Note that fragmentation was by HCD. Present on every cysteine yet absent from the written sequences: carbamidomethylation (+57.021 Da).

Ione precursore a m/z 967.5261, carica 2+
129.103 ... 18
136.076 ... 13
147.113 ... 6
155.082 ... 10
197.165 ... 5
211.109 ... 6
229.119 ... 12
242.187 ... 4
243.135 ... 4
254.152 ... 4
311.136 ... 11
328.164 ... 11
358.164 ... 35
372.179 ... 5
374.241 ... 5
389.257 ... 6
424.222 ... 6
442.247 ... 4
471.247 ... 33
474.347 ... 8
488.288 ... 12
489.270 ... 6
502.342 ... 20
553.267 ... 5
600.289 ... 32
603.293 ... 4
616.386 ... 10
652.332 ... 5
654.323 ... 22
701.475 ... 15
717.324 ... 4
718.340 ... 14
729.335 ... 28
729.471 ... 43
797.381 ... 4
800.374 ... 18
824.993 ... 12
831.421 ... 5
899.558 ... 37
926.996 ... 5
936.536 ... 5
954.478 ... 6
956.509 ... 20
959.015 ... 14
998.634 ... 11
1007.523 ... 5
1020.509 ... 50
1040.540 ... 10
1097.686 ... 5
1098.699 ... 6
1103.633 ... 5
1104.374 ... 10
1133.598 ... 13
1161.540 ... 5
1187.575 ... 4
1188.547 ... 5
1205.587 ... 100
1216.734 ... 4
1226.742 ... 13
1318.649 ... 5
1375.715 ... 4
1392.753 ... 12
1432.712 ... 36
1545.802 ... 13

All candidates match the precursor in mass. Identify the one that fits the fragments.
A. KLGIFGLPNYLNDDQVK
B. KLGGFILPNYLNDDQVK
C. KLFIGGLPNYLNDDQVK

Answer: C

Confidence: 99%
Annotation: y10 at 1205.587, b7 at 729.471, y13 at 1432.712, b4 at 502.342, y1-H2O at 129.103, a7 at 701.475, precursor-NH3^2 at 959.015, y6 at 718.340, imm Y at 136.076, y14 at 1545.802, b6 at 616.386, a4 at 474.347, y4 at 489.270, b3 at 389.257, y1 at 147.113, y3 at 374.241, b10 at 1103.633, y10-NH3 at 1188.547, y7 at 831.421, b2 at 242.187, y10^2 at 603.293, y10-H2O at 1187.575, internal-PNYLND at 717.324